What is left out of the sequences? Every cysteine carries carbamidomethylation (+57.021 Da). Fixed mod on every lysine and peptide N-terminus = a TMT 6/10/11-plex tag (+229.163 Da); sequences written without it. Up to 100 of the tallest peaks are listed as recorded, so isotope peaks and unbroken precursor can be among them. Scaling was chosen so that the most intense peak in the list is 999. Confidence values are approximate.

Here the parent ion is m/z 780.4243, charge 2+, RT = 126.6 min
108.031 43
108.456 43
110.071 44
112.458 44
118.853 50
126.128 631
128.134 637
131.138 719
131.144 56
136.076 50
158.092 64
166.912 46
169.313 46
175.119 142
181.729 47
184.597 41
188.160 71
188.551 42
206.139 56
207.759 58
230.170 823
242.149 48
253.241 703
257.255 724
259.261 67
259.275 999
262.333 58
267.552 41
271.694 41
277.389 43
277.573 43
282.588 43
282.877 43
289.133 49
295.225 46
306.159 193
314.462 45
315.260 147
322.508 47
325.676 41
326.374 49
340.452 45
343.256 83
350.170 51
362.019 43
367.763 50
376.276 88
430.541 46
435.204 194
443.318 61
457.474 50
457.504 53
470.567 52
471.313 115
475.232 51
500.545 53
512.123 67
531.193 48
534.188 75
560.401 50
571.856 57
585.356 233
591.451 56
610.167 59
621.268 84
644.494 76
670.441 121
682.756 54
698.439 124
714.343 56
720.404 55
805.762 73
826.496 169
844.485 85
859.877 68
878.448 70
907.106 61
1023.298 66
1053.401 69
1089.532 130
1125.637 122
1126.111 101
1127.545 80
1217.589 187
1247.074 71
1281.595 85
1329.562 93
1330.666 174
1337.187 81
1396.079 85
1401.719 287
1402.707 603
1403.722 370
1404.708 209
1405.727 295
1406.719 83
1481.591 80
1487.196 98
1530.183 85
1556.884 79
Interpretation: IQNIQIADEMR
Reliability: 0.99
Monoisotopic mass: 1558.8340 Da
Mass error: +0.0 ppm
Explained intensity: 38%
Protein's organism: Mytilus galloprovincialis
Peaks accounted for: y1+ (175.12); y2+ (306.16); y3+ (435.20); y5+ (621.27); y9+ (1089.53); y10+ (1217.59); b1+ (343.26); b2+ (471.31); b3+ (585.36); b4+ (698.44); b5+ (826.50); b8+ (1125.64); y1-NH3+ (158.09); y2-NH3+ (289.13); a1+ (315.26); a2+ (443.32); a4+ (670.44); intact tag (230.17); tag reporter (126.13); tag reporter (128.13); tag reporter (131.14); tag reporter (131.14)

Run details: Sampled organism(s): Mytilus galloprovincialis. Experimental condition: run type: fraction series; material: gills; mixed conditions: control, solvent control (acetone) and TDCPP 10 µg/L at 7 and 28 days; extract: high pH reversed-phase peptide fraction; fraction: fraction 4. For digestion, trypsin was used. The spectra were recorded on LTQ Orbitrap Elite.